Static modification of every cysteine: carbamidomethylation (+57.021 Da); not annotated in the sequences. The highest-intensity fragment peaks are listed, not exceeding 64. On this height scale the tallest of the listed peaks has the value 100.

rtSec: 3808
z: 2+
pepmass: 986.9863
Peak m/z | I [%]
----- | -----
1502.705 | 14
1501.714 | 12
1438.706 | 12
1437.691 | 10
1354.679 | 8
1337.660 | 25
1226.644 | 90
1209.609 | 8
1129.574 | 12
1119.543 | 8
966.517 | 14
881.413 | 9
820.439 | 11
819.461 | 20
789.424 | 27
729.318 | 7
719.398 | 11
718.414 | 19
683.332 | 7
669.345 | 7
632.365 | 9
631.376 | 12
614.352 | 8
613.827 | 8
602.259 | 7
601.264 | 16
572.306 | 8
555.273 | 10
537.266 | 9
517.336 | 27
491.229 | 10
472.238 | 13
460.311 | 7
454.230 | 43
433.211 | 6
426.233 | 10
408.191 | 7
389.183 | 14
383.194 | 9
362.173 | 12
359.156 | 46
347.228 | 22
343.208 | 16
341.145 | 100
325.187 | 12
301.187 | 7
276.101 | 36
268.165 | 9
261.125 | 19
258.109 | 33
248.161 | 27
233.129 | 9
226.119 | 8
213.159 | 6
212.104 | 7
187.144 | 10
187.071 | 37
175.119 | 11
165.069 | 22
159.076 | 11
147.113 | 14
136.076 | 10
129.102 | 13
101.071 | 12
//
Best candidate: DAATIM(ox)QPYFTSNGLVTK (0.99)
Formula: C87H137N21O29S
Calculated monoisotopic mass: 1971.9612 Da
Precursor error: -1.6 ppm
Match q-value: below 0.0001
Source protein: Cytoplasmic dynein 1 heavy chain 1 (DYNC1H1, Q14204)
Position in protein: 2418-2435
Taxon: Homo sapiens
Neutral mass: 1971.958 Da
Residues the ladder does not order: D1-A2
Annotation:
147.113 y1
248.161 y2
347.228 y3
460.311 y4
517.336 y5
631.376 y6
718.414 y7
819.461 y8
966.517 y9
1129.574 y10
1226.644 y11
613.827 y11++
1354.679 y12
1501.714 y13
187.071 b2
258.109 b3
359.156 b4
472.238 b5
129.102 y1-H2O
614.352 y6-NH3
1209.609 y11-NH3
1337.660 y12-NH3
669.345 y12-NH3++
341.145 b4-H2O
454.230 b5-H2O
555.273 b6-CH4SO
601.264 b6-H2O
683.332 b7-CH4SO
729.318 b7-H2O
159.076 a2
213.159 internal LV
226.119 internal QP
233.129 internal IM(ox)-CO
261.125 internal IM(ox)
276.101 internal M(ox)Q
362.173 internal TIM(ox)
389.183 internal IM(ox)Q
408.191 internal PYF
433.211 internal ATIM(ox)
101.071 imm. Q
136.076 imm. Y
1502.705 y13 M+1

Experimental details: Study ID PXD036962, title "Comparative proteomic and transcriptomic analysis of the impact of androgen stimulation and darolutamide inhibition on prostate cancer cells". The sample was prepared from Homo sapiens. Conditions of this sample: strain: VCaP; material: prostate cancer cell line. Enzyme: trypsin. Fragmentation: HCD; instrument: Q Exactive Plus.